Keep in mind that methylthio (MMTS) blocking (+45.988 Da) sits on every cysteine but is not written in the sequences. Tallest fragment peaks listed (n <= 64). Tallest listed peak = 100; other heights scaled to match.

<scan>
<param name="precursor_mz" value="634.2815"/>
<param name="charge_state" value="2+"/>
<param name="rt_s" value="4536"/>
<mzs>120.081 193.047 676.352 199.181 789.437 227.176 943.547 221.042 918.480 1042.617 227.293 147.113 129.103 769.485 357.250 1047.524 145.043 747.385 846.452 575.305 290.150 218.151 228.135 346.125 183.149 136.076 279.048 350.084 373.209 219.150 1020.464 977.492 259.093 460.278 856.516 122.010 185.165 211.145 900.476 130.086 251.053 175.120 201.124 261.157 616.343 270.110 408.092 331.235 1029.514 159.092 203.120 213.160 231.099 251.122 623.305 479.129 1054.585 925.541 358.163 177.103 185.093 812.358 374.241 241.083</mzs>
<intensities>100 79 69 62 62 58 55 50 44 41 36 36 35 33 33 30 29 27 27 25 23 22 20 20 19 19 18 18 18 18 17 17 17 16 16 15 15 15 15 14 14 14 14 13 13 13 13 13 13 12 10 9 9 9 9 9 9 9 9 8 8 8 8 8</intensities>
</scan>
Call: ACEELTDELAK
How sure: 0.99
Runners-up: nothing close
Mods: only the fixed ones | Chemical formula: C51H86N12O21S2 | Theoretical neutral mass: 1266.5472 Da | Precursor error: +1.0 ppm | Intensity explained: 39% | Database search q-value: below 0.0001
Marked peaks: 129.103 [y1-H2O]; 130.086 [y1-NH3]; 147.113 [y1]; 193.047 [a2]; 201.124 [y2-NH3]; 218.151 [y2]; 221.042 [b2]; 331.235 [y3]; 346.125 [internal TDE]; 350.084 [b3]; 358.163 [internal DEL]; 408.092 [internal CEE]; 460.278 [y4]; 479.129 [b4]; 575.305 [y5]; 676.352 [y6]; 789.437 [y7]; 900.476 [y8-H2O]; 918.480 [y8]; 1029.514 [y9-H2O]; 1047.524 [y9]

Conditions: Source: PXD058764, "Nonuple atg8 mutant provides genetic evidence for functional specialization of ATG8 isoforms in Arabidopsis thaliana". The sample derives from Arabidopsis thaliana. Recorded for this sample: strain: Col-0; material: seedlings, 7-day-old; extract: streptavidin pull-down of biotinylated proteins, on-bead trypsin digest. The protein sample was treated with trypsin for digestion. The instrument in this experiment was Orbitrap Exploris 480; ions were fragmented by HCD.